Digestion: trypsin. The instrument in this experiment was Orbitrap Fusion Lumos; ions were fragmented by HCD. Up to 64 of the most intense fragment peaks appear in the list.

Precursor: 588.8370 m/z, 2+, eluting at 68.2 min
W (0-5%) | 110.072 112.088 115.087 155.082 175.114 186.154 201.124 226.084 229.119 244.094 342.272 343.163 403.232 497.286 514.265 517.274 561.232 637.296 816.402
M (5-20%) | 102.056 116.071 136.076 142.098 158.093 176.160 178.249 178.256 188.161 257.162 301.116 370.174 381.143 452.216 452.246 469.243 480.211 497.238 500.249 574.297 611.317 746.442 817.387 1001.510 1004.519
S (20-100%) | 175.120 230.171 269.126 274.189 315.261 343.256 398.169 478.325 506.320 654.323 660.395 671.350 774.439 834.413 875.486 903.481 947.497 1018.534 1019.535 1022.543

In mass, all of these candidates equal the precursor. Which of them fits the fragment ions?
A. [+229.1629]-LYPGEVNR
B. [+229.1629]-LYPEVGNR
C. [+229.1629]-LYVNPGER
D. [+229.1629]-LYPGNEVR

Candidate D, [+229.1629]-LYPGNEVR.

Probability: 99%
Labelled peaks: 102.056 is imm(E); 112.088 is imm(R-NH3); 136.076 is imm(Y); 155.082 is internal PG; 158.093 is y1-NH3; 175.120 is y1; 201.124 is internal EV-CO; 226.084 is internal NE-H2O; 229.119 is internal EV; 230.171 is cleaved tag; 244.094 is internal NE; 257.162 is y2-NH3; 269.126 is internal PGN; 274.189 is y2; 301.116 is internal GNE; 315.261 is a1; 343.163 is internal NEV; 343.256 is b1; 398.169 is internal PGNE; 403.232 is y3; 478.325 is a2; 497.238 is internal PGNEV; 500.249 is y4-NH3; 506.320 is b2; 517.274 is y4; 574.297 is y5; 654.323 is y6-NH3; 660.395 is b4; 671.350 is y6; 746.442 is a5; 774.439 is b5; 816.402 is y7-H2O; 817.387 is y7-NH3; 834.413 is y7; 875.486 is a6; 903.481 is b6